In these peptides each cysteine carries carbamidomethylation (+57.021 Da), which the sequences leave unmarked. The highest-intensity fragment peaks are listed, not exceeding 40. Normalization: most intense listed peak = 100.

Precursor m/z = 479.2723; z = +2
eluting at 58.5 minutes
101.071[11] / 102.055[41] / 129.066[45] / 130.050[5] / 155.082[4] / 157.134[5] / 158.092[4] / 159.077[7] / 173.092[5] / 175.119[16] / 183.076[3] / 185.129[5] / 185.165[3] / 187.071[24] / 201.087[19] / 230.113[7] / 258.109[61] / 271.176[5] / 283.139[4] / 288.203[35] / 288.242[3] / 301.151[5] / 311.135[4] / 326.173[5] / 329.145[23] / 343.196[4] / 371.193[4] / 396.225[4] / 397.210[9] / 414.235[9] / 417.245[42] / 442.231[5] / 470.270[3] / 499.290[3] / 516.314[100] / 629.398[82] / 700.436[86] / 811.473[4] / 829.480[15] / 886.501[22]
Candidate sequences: {"AGEALVELR": "99%"}
Modifications: none
Elemental formula: C41H72N12O14
Calculated monoisotopic mass: 956.5291 Da
Error: +1.0 ppm
Bonds covered: 8 of 8
Neutral mass: 956.530 Da
Residues whose order the peaks leave open: none
Peak identities:
a2	101.071
immonium E	102.055
b2	129.066
int(AL-CO)	157.134
y1-NH3	158.092
int(GE-CO)	159.077
int(EA-CO)	173.092
y1	175.119
int(EA-H2O)	183.076
int(AL)	185.129
int(GE)	187.071
int(EA)	201.087
a3	230.113
b3	258.109
y2-NH3	271.176
y2	288.203
a4	301.151
b4-H2O	311.135
b4	329.145
int(GEAL)	371.193
a5	414.235
y3	417.245
b5	442.231
parent-H2O²⁺	470.270
y4-NH3	499.290
y4	516.314
y5	629.398
y6	700.436
y7-H2O	811.473
y7	829.480
y8	886.501

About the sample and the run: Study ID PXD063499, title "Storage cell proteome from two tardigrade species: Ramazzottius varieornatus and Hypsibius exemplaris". Species listed for the study: Ramazzottius varieornatus and Hypsibius exemplaris. Sample details: material: storage cells; treatment: starved 48 h. Proteolytic enzyme: trypsin. Instrument: Orbitrap Exploris 480; fragmentation: HCD.